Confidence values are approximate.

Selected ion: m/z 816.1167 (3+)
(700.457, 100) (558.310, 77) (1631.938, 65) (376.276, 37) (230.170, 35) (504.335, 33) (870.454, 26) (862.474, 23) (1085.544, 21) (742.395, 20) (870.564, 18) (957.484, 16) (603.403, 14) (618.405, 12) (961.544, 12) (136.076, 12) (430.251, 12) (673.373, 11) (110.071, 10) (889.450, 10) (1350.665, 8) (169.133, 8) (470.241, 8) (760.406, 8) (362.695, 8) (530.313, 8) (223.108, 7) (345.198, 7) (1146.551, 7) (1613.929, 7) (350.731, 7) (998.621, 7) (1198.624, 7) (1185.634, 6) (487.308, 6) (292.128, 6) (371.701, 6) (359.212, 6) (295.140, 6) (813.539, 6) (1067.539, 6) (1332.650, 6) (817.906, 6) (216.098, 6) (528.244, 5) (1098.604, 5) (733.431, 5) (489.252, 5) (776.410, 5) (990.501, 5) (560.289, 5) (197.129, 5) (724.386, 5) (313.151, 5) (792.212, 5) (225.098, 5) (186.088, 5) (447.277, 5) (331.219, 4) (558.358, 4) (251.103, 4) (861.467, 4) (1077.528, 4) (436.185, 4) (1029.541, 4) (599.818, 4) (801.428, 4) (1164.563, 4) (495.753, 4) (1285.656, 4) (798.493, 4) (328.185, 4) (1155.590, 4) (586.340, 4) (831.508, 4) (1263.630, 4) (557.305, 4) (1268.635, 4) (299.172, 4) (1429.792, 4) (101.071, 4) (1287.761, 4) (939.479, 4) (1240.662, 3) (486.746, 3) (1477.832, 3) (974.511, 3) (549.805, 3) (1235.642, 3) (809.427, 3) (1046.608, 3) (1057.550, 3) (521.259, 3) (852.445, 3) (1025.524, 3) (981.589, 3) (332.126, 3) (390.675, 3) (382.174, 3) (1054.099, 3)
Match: [+229.1629]-EAQPSQSQISYQGLPVQK[+229.1629]
Assignment confidence: 99%
PTMs: a TMT 6/10/11-plex tag on the N-terminus and a TMT 6/10/11-plex tag on K18 | Cleavages seen: 16 of 17 | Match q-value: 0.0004 | Order taken from the database: P4-S5
Ion assignments: 700.457 -> y_4; 558.310 -> b_3; 376.276 -> y_1; 230.170 -> tag ion; 504.335 -> y_2; 870.454 -> b_6; 1085.544 -> b_8; 742.395 -> b_5; 870.564 -> y_6; 957.484 -> b_7; 603.403 -> y_3; 136.076 -> Imm-Y; 430.251 -> b_2; 169.133 -> PV-CO internal; 530.313 -> a_3; 223.108 -> SY-CO internal; 350.731 -> y_4^2+; 998.621 -> y_7; 1198.624 -> b_9; 487.308 -> y_2-NH3; 292.128 -> YQ internal; 359.212 -> b_1; 295.140 -> QPS-H2O internal; 813.539 -> y_5; 1067.539 -> b_8-H2O; 216.098 -> SQ internal; 528.244 -> PSQSQ internal; 197.129 -> PV internal; 724.386 -> b_5-H2O; 313.151 -> QPS internal; 186.088 -> QG internal; 331.219 -> a_1; 251.103 -> SY internal; 436.185 -> SYQG internal; 1285.656 -> b_10; 1268.635 -> b_10-NH3; 299.172 -> QGL internal; 101.071 -> Imm-Q; 939.479 -> b_7-H2O; 1057.550 -> a_8; 852.445 -> b_6-H2O; 981.589 -> y_7-NH3

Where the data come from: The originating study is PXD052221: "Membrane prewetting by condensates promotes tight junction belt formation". Sample species: Canis lupus familiaris. Enzyme used for proteolysis: trypsin. Instrument = Orbitrap Fusion Lumos.